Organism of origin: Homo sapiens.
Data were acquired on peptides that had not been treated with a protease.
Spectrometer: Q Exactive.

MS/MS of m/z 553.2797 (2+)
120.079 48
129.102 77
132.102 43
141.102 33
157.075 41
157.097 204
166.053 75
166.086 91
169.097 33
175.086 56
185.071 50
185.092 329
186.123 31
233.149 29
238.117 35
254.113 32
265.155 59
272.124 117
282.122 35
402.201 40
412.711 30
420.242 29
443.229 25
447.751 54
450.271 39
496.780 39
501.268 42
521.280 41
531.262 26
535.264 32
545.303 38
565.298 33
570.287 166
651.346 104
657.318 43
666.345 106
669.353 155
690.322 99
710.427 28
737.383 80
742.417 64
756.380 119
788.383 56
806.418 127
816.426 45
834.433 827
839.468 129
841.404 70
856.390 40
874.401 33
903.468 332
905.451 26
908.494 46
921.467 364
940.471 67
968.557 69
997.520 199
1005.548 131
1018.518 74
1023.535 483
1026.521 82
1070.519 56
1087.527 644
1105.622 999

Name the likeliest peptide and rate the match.
SPSPATDGKVF
P(correct): 99%

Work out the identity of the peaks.
166.086 (y1+), 265.155 (y2+), 450.271 (y4+), 565.298 (y5+), 666.345 (y6+), 737.383 (y7+), 834.433 (y8+), 921.467 (y9+), 1018.518 (y10+), 185.092 (b2+), 272.124 (b3+), 841.404 (b9+), 940.471 (b10+), 816.426 (y8-H2O+), 254.113 (b3-H2O+), 157.097 (a2+), 402.201 (internal TDGK), 570.287 (internal PATDGK), 120.079 (imm. F)